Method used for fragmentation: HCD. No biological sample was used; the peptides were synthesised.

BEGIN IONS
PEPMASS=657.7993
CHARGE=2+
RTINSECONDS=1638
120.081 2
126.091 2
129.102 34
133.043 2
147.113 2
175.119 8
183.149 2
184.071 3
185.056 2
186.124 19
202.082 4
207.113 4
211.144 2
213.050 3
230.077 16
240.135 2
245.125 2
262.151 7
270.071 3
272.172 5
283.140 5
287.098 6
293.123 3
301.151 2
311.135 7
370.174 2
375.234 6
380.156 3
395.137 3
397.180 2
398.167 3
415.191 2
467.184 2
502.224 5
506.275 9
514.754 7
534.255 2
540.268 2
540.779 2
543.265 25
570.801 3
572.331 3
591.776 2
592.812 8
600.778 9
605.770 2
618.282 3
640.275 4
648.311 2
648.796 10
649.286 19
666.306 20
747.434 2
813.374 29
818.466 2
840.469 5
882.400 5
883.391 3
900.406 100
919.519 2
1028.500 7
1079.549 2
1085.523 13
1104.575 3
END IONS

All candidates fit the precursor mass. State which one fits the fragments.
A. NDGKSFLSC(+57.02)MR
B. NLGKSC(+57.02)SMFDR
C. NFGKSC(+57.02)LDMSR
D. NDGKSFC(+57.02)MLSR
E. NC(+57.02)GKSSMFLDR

Choose D, NDGKSFC(+57.02)MLSR.

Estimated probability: 99%
Labelled peaks:
ion	m/z
y1	175.12
y2	262.15
y3	375.23
y4	506.28
y5	666.31
y6	813.37
y7	900.41
y8	1028.50
y8^2	514.75
y9	1085.52
y9^2	543.27
y10^2	600.78
b2	230.08
b3	287.10
b4	415.19
b5	502.22
y2-17	245.13
y7-18	882.40
y9-18^2	534.26
y10-18^2	591.78
b2-17	213.05
b3-17	270.07
b4-18	397.18
b4-17	398.17
a2	202.08
precursor-18^2	648.80
int GK	186.12
int DGK	301.15
int SFC(+57.02)	395.14
Imm-F	120.08
Imm-C(cam)	133.04